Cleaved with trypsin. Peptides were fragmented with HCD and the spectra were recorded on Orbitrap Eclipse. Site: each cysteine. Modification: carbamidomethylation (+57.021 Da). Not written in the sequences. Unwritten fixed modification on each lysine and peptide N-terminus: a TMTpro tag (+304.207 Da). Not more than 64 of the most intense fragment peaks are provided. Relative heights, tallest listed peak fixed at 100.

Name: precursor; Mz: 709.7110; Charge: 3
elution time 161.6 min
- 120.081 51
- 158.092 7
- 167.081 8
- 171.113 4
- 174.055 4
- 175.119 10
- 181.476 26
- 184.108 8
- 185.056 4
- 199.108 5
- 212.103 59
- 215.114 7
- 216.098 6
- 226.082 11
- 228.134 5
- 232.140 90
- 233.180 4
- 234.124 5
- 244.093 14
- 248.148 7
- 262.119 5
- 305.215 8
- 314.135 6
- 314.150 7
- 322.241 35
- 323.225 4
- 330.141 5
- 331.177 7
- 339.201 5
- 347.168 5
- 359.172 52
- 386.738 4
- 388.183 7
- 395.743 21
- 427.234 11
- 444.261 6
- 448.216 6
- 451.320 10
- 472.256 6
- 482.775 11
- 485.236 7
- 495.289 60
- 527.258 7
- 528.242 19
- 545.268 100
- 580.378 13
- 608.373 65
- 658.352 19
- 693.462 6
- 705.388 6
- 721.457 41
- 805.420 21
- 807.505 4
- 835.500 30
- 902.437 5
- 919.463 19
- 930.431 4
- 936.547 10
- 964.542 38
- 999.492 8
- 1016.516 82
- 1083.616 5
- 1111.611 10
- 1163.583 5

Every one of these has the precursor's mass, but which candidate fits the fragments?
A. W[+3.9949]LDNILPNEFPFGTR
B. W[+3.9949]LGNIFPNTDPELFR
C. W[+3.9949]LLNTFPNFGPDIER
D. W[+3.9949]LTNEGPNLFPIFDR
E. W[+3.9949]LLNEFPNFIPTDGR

Best fit: E
Ion types: b and y; matched: 3 for A, 3 for B, 7 for C, 3 for D and 16 for E.

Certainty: very likely, 90%
Marked peaks:
- immonium F, 120.081
- y1-NH3, 158.092
- int(PT-CO), 171.113
- y1, 175.119
- int(PN-CO), 184.108
- int(PT), 199.108
- int(PN), 212.103
- y2-NH3, 215.114
- y4-NH3++, 216.098
- int(NE-H2O), 226.082
- int(LN), 228.134
- y2, 232.140
- int(NF-CO), 234.124
- int(NE), 244.093
- int(NF), 262.119
- cleaved tag, 305.215
- int(PTD), 314.135
- y3-NH3, 330.141
- y3, 347.168
- int(FPN), 359.172
- y4, 448.216
- int(PNFI), 472.256
- b1, 495.289
- y5-H2O, 527.258
- y5-NH3, 528.242
- y5, 545.268
- a2, 580.378
- b2, 608.373
- y6, 658.352
- a3, 693.462
- b3, 721.457
- y7, 805.420
- a4, 807.505
- b4, 835.500
- y8-NH3, 902.437
- y8, 919.463
- a5, 936.547
- b5, 964.542
- y9-NH3, 999.492
- y9, 1016.516
- a6, 1083.616
- b6, 1111.611
- y10, 1163.583